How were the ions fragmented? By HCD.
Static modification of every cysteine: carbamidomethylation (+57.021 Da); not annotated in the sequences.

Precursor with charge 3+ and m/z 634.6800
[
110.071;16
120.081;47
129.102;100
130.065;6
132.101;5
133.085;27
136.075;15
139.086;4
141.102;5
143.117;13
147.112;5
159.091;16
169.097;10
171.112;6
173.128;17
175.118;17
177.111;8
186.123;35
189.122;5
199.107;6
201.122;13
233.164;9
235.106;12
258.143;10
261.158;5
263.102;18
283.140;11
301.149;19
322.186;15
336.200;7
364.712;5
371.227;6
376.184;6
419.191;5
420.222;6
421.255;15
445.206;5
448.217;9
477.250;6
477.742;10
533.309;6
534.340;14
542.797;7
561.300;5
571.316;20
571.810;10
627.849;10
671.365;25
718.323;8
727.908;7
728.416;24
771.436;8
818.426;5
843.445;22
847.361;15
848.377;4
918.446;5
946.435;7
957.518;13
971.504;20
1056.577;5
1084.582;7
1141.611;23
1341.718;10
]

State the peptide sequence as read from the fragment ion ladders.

Precursor: m/z 634.6800; charge: 3+; neutral mass: 1901.018 Da.

y ladder, starting at 19.018 for water plus a proton, read from the C-terminus:
y1 175.118: +156.100 = R
y2 322.186: +147.068 = F
y3 421.255: +99.069 = V
y4 534.340: +113.085 = L/I
y6 728.416: +194.076 = a mass that would fit G + H
y7 843.445: +115.029 = D
y8 971.504: +128.059 = Q
y9 1084.582: +113.078 = L/I
y10 1141.611: +57.029 = G
y12 1341.718: +200.107 = a mass that would fit L/I + S, or T + V
Last y -> MH+ (whole peptide): 560.31 = a stretch of undetermined residues

b-ion ladder, read starting at the N-terminus, from a single proton (1.007):
b2 186.123: +185.116 = a mass that would fit G + K
b3 301.149: +115.026 = D
b4 448.217: +147.068 = F
b5 561.300: +113.083 = L/I

Together the steps give [gap 185.116]DFL[gap 200.107]GLQD[gap 194.076]LVFR, with each open stretch written as its mass. Leu and Ile weigh the same, so both are written L.

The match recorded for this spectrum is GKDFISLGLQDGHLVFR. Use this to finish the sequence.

GK weighs 185.116, for the gap of 185.116.
SL weighs 200.116, for the gap of 200.107.
GH weighs 194.080, for the gap of 194.076.
Peptide mass: 1901.016 Da (calculated).

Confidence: 99%
Annotated peaks: y1 = 175.118; y2 = 322.186; y3 = 421.255; y4 = 534.340; y5(2+) = 336.200; y6 = 728.416; y6(2+) = 364.712; y7 = 843.445; y8 = 971.504; y9 = 1084.582; y9(2+) = 542.797; y10 = 1141.611; y11(2+) = 627.849; y12 = 1341.718; y12(2+) = 671.365; y13(2+) = 727.908; b2 = 186.123; b3 = 301.149; b4 = 448.217; b5 = 561.300; y8-H2O(2+) = 477.250; y8-NH3(2+) = 477.742; b2-NH3 = 169.097; b3-H2O = 283.140; a4 = 420.222; a5 = 533.309; internal-LG-CO = 143.117; internal-LG = 171.112; internal-IS-CO = 173.128; internal-IS = 201.122; internal-FI-CO = 233.164; internal-DF-CO = 235.106; internal-SLG = 258.143; internal-FI = 261.158; internal-DF = 263.102; internal-ISLG = 371.227; internal-DFI = 376.184; imm(H) = 110.071; imm(F) = 120.081